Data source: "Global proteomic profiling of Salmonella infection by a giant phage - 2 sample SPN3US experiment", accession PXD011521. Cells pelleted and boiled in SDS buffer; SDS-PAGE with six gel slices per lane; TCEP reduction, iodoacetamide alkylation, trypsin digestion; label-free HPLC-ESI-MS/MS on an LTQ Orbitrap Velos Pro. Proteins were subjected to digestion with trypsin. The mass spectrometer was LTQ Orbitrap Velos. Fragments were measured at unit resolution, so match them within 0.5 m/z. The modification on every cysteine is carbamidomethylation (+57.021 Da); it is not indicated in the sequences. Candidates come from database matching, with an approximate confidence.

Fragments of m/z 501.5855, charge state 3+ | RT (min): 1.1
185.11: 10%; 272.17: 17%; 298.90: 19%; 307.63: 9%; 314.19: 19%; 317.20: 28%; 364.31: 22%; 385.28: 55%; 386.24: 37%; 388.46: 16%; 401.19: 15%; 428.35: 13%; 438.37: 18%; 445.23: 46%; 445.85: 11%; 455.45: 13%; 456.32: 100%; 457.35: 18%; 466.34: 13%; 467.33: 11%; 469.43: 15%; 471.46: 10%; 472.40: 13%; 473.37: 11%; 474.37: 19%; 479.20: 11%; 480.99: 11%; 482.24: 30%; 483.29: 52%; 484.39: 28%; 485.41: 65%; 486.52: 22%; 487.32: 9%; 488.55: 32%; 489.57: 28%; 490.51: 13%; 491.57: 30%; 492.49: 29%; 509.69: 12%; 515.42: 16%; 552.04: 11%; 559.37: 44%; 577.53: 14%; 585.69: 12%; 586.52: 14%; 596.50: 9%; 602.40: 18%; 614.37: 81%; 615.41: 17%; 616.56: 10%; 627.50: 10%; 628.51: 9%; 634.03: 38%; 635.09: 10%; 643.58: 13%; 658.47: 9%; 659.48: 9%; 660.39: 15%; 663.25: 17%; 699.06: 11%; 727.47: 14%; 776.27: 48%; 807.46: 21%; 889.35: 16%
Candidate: (+42.01)-DNEVYLIEVNPR
Match confidence: 0.55
Ions assigned:
ion	m/z
y4	485.41
y5	614.37
y6	727.47
y6(2+)	364.31
y9(2+)	552.04
b3	401.19
b5	663.25
b6	776.27
b7	889.35
b7(2+)	445.23
b8(2+)	509.69
b9(2+)	559.37
b4-H2O	482.24
y2 or b2	272.17
y4 isotope	486.52
y5 isotope	615.41